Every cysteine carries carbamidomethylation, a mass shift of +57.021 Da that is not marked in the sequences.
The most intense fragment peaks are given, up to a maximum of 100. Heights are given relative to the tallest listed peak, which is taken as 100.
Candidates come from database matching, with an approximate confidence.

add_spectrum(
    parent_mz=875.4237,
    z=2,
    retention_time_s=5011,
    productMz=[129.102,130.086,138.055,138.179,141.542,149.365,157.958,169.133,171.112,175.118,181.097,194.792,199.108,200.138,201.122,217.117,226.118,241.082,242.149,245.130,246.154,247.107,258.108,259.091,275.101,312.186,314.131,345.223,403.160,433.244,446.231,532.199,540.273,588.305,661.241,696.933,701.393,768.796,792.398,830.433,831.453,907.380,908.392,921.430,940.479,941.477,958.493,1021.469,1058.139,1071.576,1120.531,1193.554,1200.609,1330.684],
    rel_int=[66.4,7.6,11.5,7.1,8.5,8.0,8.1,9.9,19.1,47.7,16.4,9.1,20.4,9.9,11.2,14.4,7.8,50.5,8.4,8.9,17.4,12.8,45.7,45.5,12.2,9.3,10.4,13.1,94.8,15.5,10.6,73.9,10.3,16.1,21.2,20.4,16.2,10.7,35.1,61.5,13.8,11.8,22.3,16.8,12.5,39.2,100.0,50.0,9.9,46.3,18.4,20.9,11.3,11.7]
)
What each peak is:
y1 175.118
y2 246.154
y3 345.223
y5 588.305
y6 701.393
y7 830.433
y8 958.493
y9 1071.576
y10 1200.609
y8-H2O 940.479
b2-NH3 275.101
b3-NH3 403.160
b4-NH3 532.199
b5-NH3 661.241
internal-VA 171.112
internal-EE-H2O 241.082
internal-IQ 242.149
internal-QE 258.108
internal-EE 259.091
y8-H2O isotope 941.477
Best candidate: QYQEEIQELNEVAR isolated at M+1 [highly likely]
PTMs: none; Calculated monoisotopic mass: 1747.8377 Da; Backbone bonds with an ion: 9 of 13; Protein match: FGFR1 oncogene partner 2 (FGFR1OP2, Q9NVK5); Precursor neutral mass: 1748.833 Da (M+1 peak)

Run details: Sample species: Homo sapiens. Recorded for this sample: clinical group: rheumatoid arthritis; material: CD19+ B cells; treatment: tocilizumab; time: 4 months; method: LC-MS/MS Q Exactive. Proteins were digested with trypsin. Fragmentation by HCD.